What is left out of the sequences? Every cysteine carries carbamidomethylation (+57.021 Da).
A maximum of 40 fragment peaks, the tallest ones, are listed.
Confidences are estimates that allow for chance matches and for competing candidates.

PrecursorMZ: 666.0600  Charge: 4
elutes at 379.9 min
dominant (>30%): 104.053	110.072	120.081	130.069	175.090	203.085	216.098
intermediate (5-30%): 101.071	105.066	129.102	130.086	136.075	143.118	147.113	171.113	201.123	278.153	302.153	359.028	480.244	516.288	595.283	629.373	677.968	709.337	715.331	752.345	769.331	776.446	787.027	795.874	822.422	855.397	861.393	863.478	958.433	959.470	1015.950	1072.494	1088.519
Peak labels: y1 at 147.113, y2 at 278.153, y6 at 709.337, y7 at 822.422, y8 at 959.470, y8++ at 480.244, y9 at 1088.519, y14++ at 795.874, y15++ at 861.393, y17++ at 958.433, y18++ at 1015.950, y19++ at 1072.494, y19+++ at 715.331, y21+++ at 787.027, b2 at 203.085, b3 at 302.153, y1-H2O at 129.102, y1-NH3 at 130.086, a2 at 175.090, internal AV-CO at 143.118, internal AV at 171.113, internal SQ at 216.098, immonium Q at 101.071, immonium M at 104.053, immonium H at 110.072
Likeliest peptide: MAVSQIDGHMSGQMVEHLMNSVMK via the M+1 peak
Estimated confidence: strong
Alternative assignments: -
Chemical formula: C109H182N32O35S5
Calculated mass: 2659.2049 Da
Cleavages seen: 13 of 23
Organism: Homo sapiens
Observed mass: 2660.211 Da (M+1 peak)
Residues the ladder does not order: M1-A2, S4-Q5, G8-H9, S11-V15, M19-V22

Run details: Origin (species): Homo sapiens. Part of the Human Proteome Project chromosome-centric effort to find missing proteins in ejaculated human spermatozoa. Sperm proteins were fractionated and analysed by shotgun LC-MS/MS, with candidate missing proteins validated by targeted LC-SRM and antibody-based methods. The sample: material: ejaculated spermatozoa. The protease here was trypsin. The experiment used HCD for fragmentation.